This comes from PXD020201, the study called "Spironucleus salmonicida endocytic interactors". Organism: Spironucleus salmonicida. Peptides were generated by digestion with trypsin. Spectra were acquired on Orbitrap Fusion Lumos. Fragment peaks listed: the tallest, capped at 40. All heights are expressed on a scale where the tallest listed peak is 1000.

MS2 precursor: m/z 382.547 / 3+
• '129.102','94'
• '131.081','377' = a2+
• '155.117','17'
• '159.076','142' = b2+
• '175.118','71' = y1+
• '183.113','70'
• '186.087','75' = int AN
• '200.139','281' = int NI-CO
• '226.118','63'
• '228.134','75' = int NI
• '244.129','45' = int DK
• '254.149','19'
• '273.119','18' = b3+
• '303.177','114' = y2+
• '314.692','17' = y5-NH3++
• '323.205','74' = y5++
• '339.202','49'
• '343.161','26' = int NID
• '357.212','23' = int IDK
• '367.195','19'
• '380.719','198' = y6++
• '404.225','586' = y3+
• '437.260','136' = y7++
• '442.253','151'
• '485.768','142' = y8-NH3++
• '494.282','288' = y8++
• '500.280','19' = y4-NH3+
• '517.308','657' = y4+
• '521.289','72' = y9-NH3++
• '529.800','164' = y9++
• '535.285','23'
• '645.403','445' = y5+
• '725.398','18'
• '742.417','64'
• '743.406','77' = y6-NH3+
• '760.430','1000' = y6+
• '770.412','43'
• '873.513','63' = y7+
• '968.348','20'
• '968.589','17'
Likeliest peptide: SANIDKLTQR [99%]
Modifications: none
Monoisotopic mass: 1144.6200 Da
Share of listed intensity explained: 89%
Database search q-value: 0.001
Source protein: Uncharacterized protein (SS50377_12728, V6LRE1)
Location: 135-144
Protein's organism: Spironucleus salmonicida
Precursor neutral mass: 1144.619 Da
Residues whose order the peaks leave open: none